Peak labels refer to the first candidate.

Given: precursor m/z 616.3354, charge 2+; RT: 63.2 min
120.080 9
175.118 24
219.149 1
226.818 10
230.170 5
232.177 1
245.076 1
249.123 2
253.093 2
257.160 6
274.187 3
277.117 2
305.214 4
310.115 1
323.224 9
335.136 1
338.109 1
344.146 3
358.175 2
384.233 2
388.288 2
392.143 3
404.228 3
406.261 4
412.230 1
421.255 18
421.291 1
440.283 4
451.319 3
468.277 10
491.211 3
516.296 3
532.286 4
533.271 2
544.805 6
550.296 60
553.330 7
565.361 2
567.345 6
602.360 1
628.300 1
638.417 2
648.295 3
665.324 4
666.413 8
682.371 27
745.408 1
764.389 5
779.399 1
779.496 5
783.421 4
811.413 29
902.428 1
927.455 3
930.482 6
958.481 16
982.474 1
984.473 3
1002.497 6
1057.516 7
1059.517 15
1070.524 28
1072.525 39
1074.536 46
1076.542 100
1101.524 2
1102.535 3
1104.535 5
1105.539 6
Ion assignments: 175.118 y1 +R; 274.187 y2 +V; 421.255 y3 +F; 550.296 y4 +E; 665.324 y5 +D; 764.389 y6 +V; 468.277 b1 +(tmtpro)-Y; 567.345 b2 +V; 682.371 b3 +D; 811.413 b4 +E; 958.481 b5 +F; 257.160 y2-NH3; 404.228 y3-NH3; 532.286 y4-H2O; 533.271 y4-NH3; 648.295 y5-NH3; 440.283 a1; 783.421 a4; 930.482 a5; 344.146 VDE internal; 392.143 DEF internal; 491.211 VDEF internal; 120.080 immonium F; 305.214 intact tag
Sequence: (tmtpro)-YVDEFVR [99%]
Chemical formula: C51[13C]7H87N11[15N]2O16
Monoisotopic mass: 1230.6569 Da
Matched intensity: 42%
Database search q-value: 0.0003

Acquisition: enzyme=trypsin. The instrument used was Orbitrap Fusion Lumos.